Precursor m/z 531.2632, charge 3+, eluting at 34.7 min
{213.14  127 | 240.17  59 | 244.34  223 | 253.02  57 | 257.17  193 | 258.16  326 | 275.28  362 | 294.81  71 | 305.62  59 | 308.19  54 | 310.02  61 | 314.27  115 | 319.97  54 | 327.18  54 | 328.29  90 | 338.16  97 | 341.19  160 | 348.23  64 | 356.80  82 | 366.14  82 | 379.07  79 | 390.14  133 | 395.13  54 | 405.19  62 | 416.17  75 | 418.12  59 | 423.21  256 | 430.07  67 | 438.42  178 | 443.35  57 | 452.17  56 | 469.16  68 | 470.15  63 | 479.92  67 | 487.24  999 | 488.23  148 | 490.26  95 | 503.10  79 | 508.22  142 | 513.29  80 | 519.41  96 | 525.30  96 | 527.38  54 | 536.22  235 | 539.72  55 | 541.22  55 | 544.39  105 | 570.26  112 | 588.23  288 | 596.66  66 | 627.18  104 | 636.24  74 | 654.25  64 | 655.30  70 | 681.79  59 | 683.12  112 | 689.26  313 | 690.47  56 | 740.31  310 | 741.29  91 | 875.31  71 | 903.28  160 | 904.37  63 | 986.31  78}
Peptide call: LDHGIFGYTTPDQK
Reliability: very high
Next best: none found
Chemical formula: C72H106N18O23 | Share of listed intensity explained: 63% | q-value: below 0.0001 | Protein match: Cystathionine beta-lyase PatB (patB, Q08432) | Species: Bacillus subtilis | Precursor neutral mass: 1590.768 Da
Labelled peaks: 275.28 -> y2, 390.14 -> y3, 487.24 -> y4, 244.34 -> y4++, 588.23 -> y5, 689.26 -> y6, 366.14 -> b3, 423.21 -> b4, 536.22 -> b5, 740.31 -> b7, 903.28 -> b8, 452.17 -> b8++, 257.17 -> y2-H2O, 258.16 -> y2-NH3, 469.16 -> y4-H2O, 570.26 -> y5-H2O, 405.19 -> b4-H2O, 544.39 -> b10-H2O++, 338.16 -> a3, 395.13 -> a4, 508.22 -> a5, 655.30 -> a6, 525.30 -> precursor-H2O+++, 488.23 -> y4 13C, 741.29 -> b7 13C, 904.37 -> b8 13C

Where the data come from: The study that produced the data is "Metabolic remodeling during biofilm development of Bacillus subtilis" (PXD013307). The sample derives from Bacillus subtilis subsp. subtilis NCIB 3610 = ATCC 6051 = DSM 10. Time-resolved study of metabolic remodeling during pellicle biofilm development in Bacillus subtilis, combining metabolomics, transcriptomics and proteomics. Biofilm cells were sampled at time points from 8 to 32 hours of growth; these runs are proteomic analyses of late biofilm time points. Proteins were subjected to digestion with trypsin. The experiment used HCD for fragmentation. The fragment scans are low resolution (about ±0.5 m/z).